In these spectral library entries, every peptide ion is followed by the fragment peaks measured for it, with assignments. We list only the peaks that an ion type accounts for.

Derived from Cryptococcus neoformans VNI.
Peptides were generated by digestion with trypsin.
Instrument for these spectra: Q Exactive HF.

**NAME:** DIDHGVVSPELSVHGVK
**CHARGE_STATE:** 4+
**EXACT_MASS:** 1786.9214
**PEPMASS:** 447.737
MZ        RA        Annotation
60.045    0.31      S immonium
70.066    0.65      P immonium
72.081    1.00      V immonium
84.081    0.07      K-NH3 immonium
86.097    0.55      L/I immonium
110.071   0.08      H immonium
129.102   0.12      y1-H2O
130.086   0.07      y1-NH3
147.113   0.16      y1
157.097   0.10      internal-GV
159.113   0.07      internal-VS-CO
185.092   0.09      internal-SP
187.107   0.09      internal-VS
199.107   0.18      internal-PE-CO
201.123   0.49      a2
227.102   0.29      internal-PE
229.154   0.20      y2-NH3
253.092   0.06      internal-DH
303.202   0.13      y3
314.134   0.07      internal-SPE
322.518   0.12      y9+++
370.226   0.06      y7++
412.199   0.07      b8++
425.742   0.06      y8-H2O++
440.261   0.10      y4
483.273   0.44      y9++
526.789   0.10      y10++
538.225   0.09      b5
539.329   0.06      y5
626.360   0.23      y6
637.292   0.35      b6
736.361   0.10      b7
739.444   0.12      y7
//
How sure: secure